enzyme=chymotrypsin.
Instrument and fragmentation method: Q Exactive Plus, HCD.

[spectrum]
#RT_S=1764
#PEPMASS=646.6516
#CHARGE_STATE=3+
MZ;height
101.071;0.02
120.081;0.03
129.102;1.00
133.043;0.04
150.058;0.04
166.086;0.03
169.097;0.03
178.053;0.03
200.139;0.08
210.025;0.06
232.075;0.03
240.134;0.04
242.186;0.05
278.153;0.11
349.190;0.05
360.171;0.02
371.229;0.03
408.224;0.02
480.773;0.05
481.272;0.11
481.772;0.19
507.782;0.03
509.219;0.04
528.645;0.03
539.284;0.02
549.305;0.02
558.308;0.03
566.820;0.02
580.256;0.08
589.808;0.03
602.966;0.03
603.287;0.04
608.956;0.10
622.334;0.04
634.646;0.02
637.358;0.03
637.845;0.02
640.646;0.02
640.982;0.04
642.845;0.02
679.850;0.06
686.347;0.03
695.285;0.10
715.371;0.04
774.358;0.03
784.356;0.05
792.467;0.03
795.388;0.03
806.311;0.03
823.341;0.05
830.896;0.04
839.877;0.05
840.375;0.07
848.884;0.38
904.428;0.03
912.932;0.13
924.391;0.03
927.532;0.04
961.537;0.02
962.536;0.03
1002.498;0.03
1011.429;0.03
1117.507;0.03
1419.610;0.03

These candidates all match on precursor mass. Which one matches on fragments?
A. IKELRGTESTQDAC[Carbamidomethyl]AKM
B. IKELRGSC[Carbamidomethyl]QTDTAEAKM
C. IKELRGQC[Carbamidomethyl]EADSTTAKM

A: IKELRGTESTQDAC[Carbamidomethyl]AKM.

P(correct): 0.99
Assigned peaks:
* 101.071 = imm(Q)
* 133.043 = imm(C(cam))
* 150.058 = y1
* 200.139 = internal AK
* 232.075 = internal AC[Carbamidomethyl]
* 242.186 = b2
* 278.153 = y2
* 349.190 = y3
* 360.171 = internal C[Carbamidomethyl]AK
* 371.229 = b3
* 507.782 = b9(2+)
* 509.219 = y4
* 549.305 = b10-H2O(2+)
* 558.308 = b10(2+)
* 580.256 = y5
* 608.956 = y16(3+)
* 622.334 = b11(2+)
* 640.646 = precursor-H2O(3+)
* 640.982 = precursor-NH3(3+)
* 679.850 = b12(2+)
* 695.285 = y6
* 715.371 = b13(2+)
* 784.356 = y14(2+)
* 795.388 = b14(2+)
* 806.311 = y7-NH3
* 823.341 = y7
* 830.896 = b15(2+)
* 839.877 = y15-H2O(2+)
* 840.375 = y15-NH3(2+)
* 848.884 = y15(2+)
* 904.428 = y16-NH3(2+)
* 912.932 = y16(2+)
* 924.391 = y8
* 927.532 = b8
* 1011.429 = y9